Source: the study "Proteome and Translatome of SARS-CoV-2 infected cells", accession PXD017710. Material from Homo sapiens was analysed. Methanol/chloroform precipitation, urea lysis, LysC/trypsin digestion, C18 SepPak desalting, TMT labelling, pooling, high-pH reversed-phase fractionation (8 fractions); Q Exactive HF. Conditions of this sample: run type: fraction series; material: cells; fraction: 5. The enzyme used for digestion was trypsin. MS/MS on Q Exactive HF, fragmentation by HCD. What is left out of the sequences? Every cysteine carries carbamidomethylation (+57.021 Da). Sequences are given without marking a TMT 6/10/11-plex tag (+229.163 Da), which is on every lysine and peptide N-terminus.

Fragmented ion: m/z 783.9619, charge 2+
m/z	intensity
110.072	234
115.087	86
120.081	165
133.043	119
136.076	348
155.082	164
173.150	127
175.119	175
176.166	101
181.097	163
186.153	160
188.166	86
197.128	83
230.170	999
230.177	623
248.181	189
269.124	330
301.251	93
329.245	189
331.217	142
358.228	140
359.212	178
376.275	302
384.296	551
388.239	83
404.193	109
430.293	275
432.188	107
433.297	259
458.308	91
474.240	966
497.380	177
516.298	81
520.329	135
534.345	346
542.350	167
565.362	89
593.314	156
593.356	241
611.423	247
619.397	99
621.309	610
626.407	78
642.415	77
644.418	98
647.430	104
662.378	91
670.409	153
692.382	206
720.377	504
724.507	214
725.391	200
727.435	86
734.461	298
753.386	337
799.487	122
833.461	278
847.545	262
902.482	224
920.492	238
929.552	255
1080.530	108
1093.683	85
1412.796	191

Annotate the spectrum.
120.08 -> F immonium | 230.17 -> intact tag | 331.22 -> a1 | 359.21 -> b1 | 376.28 -> y1 | 433.30 -> y2 | 474.24 -> b2 | 534.35 -> y3 | 593.31 -> a3 | 621.31 -> b3 | 647.43 -> y4 | 692.38 -> a4 | 720.38 -> b4 | 734.46 -> y5 | 833.46 -> b5 | 847.55 -> y6 | 902.48 -> b6-H2O | 920.49 -> b6 | 1093.68 -> y8

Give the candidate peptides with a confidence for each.
EDFVLSITGK
Probability correct: 0.99
Other contenders: none

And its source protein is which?
Nuclear factor 1 C-type (NFIC, P08651), residues 90 to 99.